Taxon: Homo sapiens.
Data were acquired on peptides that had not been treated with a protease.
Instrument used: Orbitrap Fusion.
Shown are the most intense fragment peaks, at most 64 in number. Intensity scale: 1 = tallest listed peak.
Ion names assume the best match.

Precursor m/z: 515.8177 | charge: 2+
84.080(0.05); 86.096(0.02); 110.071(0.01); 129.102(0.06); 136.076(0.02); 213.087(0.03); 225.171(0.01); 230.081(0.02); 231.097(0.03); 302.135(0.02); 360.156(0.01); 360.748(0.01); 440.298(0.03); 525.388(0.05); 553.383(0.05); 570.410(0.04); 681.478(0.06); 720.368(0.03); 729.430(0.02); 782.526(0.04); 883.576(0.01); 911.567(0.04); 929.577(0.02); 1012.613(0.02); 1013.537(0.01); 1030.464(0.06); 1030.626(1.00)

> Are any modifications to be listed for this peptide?
The answer is no.

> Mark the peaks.
440.298 b_4, 553.383 b_5 +I, 681.478 b_6 +K, 782.526 b_7 +T, 911.567 b_8 +E, 231.097 y_2-H2O, 525.388 a_5, 883.576 a_8, 1030.626 precursor, 84.080 Imm-K-NH3, 86.096 Imm-L/I

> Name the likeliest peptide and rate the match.
RLLGIKTET
P(correct): 99%